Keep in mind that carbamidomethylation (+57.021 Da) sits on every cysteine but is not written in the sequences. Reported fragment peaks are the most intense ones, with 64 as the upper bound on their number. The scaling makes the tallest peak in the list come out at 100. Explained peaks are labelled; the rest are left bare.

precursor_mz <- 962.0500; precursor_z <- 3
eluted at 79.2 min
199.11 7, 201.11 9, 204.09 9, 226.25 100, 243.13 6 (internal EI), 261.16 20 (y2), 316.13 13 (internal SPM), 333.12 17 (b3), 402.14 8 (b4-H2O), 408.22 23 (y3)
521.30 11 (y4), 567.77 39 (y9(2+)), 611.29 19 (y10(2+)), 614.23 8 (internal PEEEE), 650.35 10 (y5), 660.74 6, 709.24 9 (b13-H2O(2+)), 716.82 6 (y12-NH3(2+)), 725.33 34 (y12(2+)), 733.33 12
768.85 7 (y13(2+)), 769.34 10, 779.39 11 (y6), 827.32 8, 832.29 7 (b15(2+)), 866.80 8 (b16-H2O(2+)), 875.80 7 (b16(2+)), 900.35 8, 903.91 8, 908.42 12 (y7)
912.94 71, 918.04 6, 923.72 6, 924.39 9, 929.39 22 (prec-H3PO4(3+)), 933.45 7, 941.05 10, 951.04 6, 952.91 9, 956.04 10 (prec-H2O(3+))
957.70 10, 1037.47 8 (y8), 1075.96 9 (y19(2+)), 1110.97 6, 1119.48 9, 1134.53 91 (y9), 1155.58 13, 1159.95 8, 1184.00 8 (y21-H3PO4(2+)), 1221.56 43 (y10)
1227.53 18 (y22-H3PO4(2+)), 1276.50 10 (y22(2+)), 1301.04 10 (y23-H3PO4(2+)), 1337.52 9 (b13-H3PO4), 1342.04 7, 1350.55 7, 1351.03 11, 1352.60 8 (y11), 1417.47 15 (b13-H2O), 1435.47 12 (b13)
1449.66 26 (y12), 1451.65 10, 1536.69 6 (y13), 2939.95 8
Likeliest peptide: NAM(+15.99)SFS(+79.97)STDHSSSPMSPEEEEIFNK (45%); or NAM(+15.99)S(+79.97)FSSTDHSSSPMSPEEEEIFNK (45%)
Localization is not certain.
Neutral mass: 2883.128 Da

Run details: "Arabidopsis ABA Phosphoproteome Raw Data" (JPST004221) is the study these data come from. Species: Arabidopsis thaliana. Peptides were produced with trypsin as the protease. Peptides were fragmented with HCD and the spectra were recorded on Q Exactive.